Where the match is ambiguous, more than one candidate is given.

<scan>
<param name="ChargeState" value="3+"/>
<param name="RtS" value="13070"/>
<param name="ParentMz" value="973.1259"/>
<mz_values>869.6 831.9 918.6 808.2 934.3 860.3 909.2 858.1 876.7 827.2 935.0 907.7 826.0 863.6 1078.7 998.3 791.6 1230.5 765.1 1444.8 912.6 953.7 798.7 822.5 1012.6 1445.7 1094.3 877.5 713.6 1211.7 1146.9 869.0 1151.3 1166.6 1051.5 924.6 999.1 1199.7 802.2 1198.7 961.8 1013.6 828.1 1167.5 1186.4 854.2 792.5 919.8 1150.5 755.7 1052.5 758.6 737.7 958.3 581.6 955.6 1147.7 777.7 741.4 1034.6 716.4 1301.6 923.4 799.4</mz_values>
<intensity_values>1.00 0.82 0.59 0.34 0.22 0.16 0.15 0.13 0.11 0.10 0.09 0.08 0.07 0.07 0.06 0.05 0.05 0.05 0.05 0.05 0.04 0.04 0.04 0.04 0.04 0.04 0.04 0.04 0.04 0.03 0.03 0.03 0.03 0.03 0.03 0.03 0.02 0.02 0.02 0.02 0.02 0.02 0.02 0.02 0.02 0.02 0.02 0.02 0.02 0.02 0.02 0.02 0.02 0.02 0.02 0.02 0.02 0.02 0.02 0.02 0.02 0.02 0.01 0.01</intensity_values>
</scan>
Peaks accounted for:
713.6  b5
791.6  b13^2
808.2  b20^3
827.2  b14^2
831.9  b21^3
860.3  y14^2
876.7  b15^2
909.2  y15-18^2 or y15-17^2
934.3  b16^2
998.3  b17^2
1012.6  b8
1013.6  b8+i
1051.5  y8
1052.5  y8+i
1166.6  y9
1167.5  y9+i
1198.7  b10
1444.8  b12
1445.7  b12+i
Match: [+229.1629]-SPSIVLADADMDHAVDQC[+57.0215]HEALFF (high, 90%)
Mods: a TMT 6/10/11-plex tag on the N-terminus and carbamidomethylation on C18 | Formula: C125[13C]4H194N31[15N]O41S2 | Explained intensity: 43% | Bonds covered: 11 of 23 | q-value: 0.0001 | Source protein: Aldehyde dehydrogenase X, mitochondrial (Aldh1b1, Q66HF8) | Residues: 292-315 | Precursor neutral mass: 2916.356 Da | Termini: one end was not made by the enzyme

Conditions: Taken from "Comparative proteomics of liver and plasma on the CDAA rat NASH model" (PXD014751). The analysed material came from Rattus norvegicus. The sample: strain: Han Wistar (RjHan:WI); time: 12 weeks on diet; diet: CDAA and CSAA animals mixed in one TMT plex. Digestion protease: trypsin. Instrument and fragmentation method: Orbitrap Fusion Lumos, CID. Fragment tolerance: 0.5 m/z.